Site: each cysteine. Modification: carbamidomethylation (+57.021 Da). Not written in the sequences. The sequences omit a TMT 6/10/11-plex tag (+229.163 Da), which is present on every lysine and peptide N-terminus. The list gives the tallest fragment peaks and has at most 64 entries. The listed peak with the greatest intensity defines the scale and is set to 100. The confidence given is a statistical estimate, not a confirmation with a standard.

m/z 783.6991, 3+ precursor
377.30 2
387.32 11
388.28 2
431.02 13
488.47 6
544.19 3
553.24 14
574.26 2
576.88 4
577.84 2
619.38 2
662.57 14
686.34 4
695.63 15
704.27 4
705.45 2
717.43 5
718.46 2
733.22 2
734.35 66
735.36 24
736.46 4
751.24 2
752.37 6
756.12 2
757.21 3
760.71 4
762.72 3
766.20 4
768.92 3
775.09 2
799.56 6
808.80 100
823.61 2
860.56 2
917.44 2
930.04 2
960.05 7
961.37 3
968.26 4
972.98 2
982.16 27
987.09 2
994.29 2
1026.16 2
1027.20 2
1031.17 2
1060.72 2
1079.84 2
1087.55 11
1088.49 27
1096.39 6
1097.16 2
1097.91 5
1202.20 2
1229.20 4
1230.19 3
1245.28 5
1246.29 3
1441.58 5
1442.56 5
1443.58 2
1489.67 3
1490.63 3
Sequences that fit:
#1 FNQDPEAVDEDRSTEPDR, very high
PTMs: only the fixed ones; Molecular formula: C94[13C]4H150N27[15N]O39; Monoisotopic mass: 2348.0720 Da; Precursor error: +1.5 ppm; Bonds covered: 9 of 17; From protein: Arginyl-tRNA--protein transferase 1 (ATE1, O95260); Position in protein: 453-470; Organism: Homo sapiens; Residues whose order the peaks leave open: F1-N2, P5-E6, V8-D9, E10-D11, S13-E15, P16-R18
Identified fragments: 387.32 (y3), 704.27 (y6), 431.02 (y7²⁺), 553.24 (y9²⁺), 695.63 (y12²⁺), 808.80 (y14²⁺), 930.04 (y16²⁺), 619.38 (b3), 734.35 (b4), 1031.17 (b7), 1245.28 (b9), 1489.67 (b11), 982.16 (b15²⁺), 1087.55 (b17²⁺ or y9-NH3), 388.28 (y3 iso1), 705.45 (y6 iso1), 735.36 (b4 iso1), 1246.29 (b9 iso1), 1490.63 (b11 iso1)

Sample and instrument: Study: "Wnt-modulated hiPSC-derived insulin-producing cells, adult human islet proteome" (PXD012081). Organism: Homo sapiens. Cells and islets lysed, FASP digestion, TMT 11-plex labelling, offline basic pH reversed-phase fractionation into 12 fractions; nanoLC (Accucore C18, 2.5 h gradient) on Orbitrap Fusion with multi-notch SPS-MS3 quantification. Digestion protease: trypsin. Instrument: Orbitrap Fusion (fragmentation by CID). Fragment masses are of low resolution, good to about 0.5 m/z.